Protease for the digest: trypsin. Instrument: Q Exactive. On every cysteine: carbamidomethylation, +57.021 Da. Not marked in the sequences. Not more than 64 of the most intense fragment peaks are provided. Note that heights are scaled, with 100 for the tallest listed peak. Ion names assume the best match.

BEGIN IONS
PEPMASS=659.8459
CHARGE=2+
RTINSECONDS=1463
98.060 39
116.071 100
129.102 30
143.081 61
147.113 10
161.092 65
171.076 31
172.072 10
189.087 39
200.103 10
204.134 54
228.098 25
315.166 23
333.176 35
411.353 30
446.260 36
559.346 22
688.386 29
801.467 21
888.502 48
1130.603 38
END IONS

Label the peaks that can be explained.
{"147.113": "y1", "204.134": "y2", "333.176": "y3", "446.260": "y4", "559.346": "y5", "688.386": "y6", "801.467": "y7", "888.502": "y8", "1130.603": "y12", "189.087": "b2", "129.102": "y1-18", "315.166": "y3-18", "171.076": "b2-18", "228.098": "b3-18", "161.092": "a2", "172.072": "int(GGG)"}

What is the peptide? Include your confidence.
  STGGGASLELLEGK (confidence 99%)

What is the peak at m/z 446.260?
The identity of the m/z 446.260 peak is y4: the last 4 residues (LEGK), charge 1+.

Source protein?
Phosphoglycerate kinase 1 (PGK1, P00558), residues 393 to 406; number of other genes with the same peptide: 1.